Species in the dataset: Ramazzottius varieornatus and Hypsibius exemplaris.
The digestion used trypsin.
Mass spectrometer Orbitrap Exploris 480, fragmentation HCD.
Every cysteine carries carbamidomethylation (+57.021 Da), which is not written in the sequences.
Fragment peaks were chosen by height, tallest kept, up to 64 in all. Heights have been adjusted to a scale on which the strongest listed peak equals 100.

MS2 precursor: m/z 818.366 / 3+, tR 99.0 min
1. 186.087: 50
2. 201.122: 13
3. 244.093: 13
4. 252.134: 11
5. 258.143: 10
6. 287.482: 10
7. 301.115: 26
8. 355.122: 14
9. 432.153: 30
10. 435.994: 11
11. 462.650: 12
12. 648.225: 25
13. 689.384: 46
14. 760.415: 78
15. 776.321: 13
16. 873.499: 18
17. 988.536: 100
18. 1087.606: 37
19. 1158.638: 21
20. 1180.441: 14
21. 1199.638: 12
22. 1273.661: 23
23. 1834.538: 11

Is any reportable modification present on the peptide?
Yes, it bears oxidation on M8.

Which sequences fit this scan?
#1 NADMSEEM(ox)QQDAVDIATQALEK | 90%
#2 NADM(ox)SEEMQQDAVDIATQALEK | 5%
Same sequence; the site is what is uncertain.

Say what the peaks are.
b2 (186.087), internal-QD (244.093), y2-H2O (258.143), b3 (301.115), b4 (432.153), b6 (648.225), y6 (689.384), y7 (760.415), y8 (873.499), y9 (988.536), y10 (1087.606), y11 (1158.638), b10 (1180.441), y12 (1273.661)

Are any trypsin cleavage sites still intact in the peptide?
No.

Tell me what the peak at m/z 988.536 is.
Assignment for m/z 988.536: y9, i.e. the last 9 residues (DIATQALEK), charge 1+.

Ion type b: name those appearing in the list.
b2, b3, b4, b6 and b10.